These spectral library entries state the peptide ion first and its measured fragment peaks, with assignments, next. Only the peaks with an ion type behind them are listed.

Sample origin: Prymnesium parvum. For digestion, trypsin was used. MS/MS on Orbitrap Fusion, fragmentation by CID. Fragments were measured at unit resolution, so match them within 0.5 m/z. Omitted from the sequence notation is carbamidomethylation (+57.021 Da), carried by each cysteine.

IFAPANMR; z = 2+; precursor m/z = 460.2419
233.2[42] a2
261.2[59] b2
294.7[5] y5++
330.2[20] y6++
332.2[47] b3
403.7[2] y7++
451.3[6] p-H2O++
588.4[80] y5
659.3[100] y6
806.5[6] y7
Reliability: secure, 99%

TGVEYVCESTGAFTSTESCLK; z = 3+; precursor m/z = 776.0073
387.2[18] b4
420.3[50] y3
507.3[91] y4
532.2[9] b5-H2O
536.8[21] y9++
550.3[29] b5
583.3[22] b11-H2O++
627.8[22] b12++
631.4[11] b6-H2O
636.3[64] y5
649.4[86] b6
650.3[13] b6 isotope
701.4[36] b13++
737.4[72] y6
751.8[65] b14++
809.3[18] b7
824.5[100] y7
825.5[13] y7 isotope
836.9[31] b16-H2O++
839.5[27] y15++
880.1[17] y16-H2O++
925.5[91] y8
926.5[20] y8 isotope
938.4[30] b8
944.9[10] b18-H2O++
1025.4[19] b9
1072.7[14] y9
1090.5[27] b20++
1126.5[13] b10
1183.5[11] b11
1236.5[9] b12-H2O
1254.6[62] b12
1255.5[15] b12 isotope
1401.6[20] b13
Reliability: secure, 99%

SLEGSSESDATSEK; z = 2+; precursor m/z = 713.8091
330.3[28] b3
363.2[56] y3
456.2[60] b5-H2O
464.2[41] y4
465.0[13] y4 isotope
474.1[31] b5
535.2[30] y5
543.3[18] b6-H2O
561.2[20] b6
613.8[100] y12++
650.4[49] y6
672.2[17] b7-H2O
690.2[35] b7
691.3[13] b7 isotope
704.7[95] p-H2O++
737.1[61] y7
866.4[36] y8
953.5[86] y9
954.4[27] y9 isotope
1040.6[28] y10
1046.3[17] b11-H2O
1064.4[18] b11
1065.5[13] b11 isotope
1097.6[59] y11
1098.5[51] y11 isotope
1226.7[35] y12
1227.6[25] y12 isotope
Reliability: secure, 99%

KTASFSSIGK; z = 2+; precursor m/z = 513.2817
186.1[4] y2-H2O
204.1[9] y2
212.2[3] b2-H2O
230.1[5] b2
268.2[16] b5++
301.2[4] b3
317.3[5] y3
360.2[5] a4
371.2[5] b4-NH3
491.3[4] y5
504.8[100] p-H2O++
638.4[4] y6
796.6[18] y8
797.5[7] y8 isotope
822.4[4] b8
879.5[12] b9
880.3[4] b9 isotope
897.5[55] y9
898.5[28] y9 isotope
Reliability: secure, 99%

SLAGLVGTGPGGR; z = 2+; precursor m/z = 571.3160
173.1[3] a2
201.2[4] b2
311.2[8] b4-H2O
329.3[3] b4
369.3[9] y4-NH3
370.3[2] y4-NH3 isotope
386.2[22] y4
414.3[7] a5
424.2[25] b5-H2O
442.3[26] b5
443.3[47] y5
471.3[19] y11++
513.4[5] a6
523.4[22] b6-H2O
541.4[47] b6
544.3[20] y6
562.3[59] p-H2O++
580.4[4] b7-H2O
583.3[5] y7-H2O
598.4[9] b7
601.3[100] y7
602.3[2] y7 isotope
681.4[12] b8-H2O
699.5[19] b8
700.4[58] y8
738.4[7] b9-H2O
756.5[10] b9
813.5[4] y9
870.6[11] y10
910.5[1] b11
941.6[8] y11
Reliability: secure, 99%

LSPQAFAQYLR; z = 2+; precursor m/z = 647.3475
288.2[2] y2
451.2[4] y3
497.3[4] b5
547.3[100] y9++
579.3[2] y4
580.3[1] y4 isotope
626.2[4] b6-H2O
638.5[15] p-H2O++
639.1[10] p-NH3++
715.4[4] b7
716.5[1] b7 isotope
797.6[6] y6
798.5[2] y6 isotope
868.5[3] y7
869.5[2] y7 isotope
1093.6[3] y9
1094.7[2] y9 isotope
1119.6[3] b10
1120.5[1] b10 isotope
Reliability: secure, 99%